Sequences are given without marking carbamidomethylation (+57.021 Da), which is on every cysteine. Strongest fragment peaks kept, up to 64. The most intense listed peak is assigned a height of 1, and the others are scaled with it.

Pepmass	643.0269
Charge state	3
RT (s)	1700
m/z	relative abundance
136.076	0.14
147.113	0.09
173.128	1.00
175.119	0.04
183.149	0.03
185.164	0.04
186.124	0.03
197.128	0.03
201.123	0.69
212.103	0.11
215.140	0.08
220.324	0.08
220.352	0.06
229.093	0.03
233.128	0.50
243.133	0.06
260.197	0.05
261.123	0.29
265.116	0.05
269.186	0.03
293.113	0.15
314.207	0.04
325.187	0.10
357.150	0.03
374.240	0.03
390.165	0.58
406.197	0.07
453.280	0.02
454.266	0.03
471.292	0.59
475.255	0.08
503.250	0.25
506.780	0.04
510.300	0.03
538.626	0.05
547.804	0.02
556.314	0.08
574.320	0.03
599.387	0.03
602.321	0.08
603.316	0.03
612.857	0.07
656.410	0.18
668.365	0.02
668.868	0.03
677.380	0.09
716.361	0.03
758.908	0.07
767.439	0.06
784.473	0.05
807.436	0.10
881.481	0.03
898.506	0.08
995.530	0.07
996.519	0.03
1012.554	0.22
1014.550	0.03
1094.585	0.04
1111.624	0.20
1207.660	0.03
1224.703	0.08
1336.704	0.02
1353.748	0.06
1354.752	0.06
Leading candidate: SLLPYEIVNNQGKPNIK
Chance of being right: 0.99
PTMs: none
Calculated mass: 1926.0575 Da
Explained intensity: 92%
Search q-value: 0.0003
Fragment matches:
- 136.076: imm(Y)
- 147.113: y1
- 173.128: a2
- 186.124: int. GK
- 201.123: b2
- 212.103: int. PN
- 215.140: int. EI-CO
- 229.093: int. NN
- 233.128: int. PY-CO
- 243.133: int. EI
- 260.197: y2
- 261.123: int. PY
- 265.116: int. YE-CO
- 293.113: int. YE
- 314.207: b3
- 325.187: int. PNI
- 357.150: int. NNQ
- 374.240: y3
- 390.165: int. PYE
- 406.197: int. YEI
- 453.280: y4-H2O
- 454.266: y4-NH3
- 471.292: y4
- 503.250: int. LPYE
- 506.780: y9++
- 538.626: y14+++
- 547.804: y10-NH3++
- 556.314: y10++
- 574.320: b5
- 599.387: y5
- 602.321: int. PYEIV
- 612.857: y11++
- 656.410: y6
- 668.868: y12-NH3++
- 677.380: y12++
- 716.361: int. PYEIVN
- 758.908: y13++
- 767.439: y7-NH3
- 784.473: y7
- 807.436: y14++
- 881.481: y8-NH3
- 898.506: y8
- 995.530: y9-NH3
- 1012.554: y9
- 1094.585: y10-NH3
- 1111.624: y10
- 1224.703: y11
- 1353.748: y12
- 1354.752: y12 isotope

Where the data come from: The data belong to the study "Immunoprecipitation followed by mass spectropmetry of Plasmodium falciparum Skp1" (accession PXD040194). The sample originates from Plasmodium falciparum 3D7. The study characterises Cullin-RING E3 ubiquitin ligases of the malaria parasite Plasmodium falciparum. Peptides were produced with trypsin as the protease. Fragmentation by HCD; spectra measured on Q Exactive HF.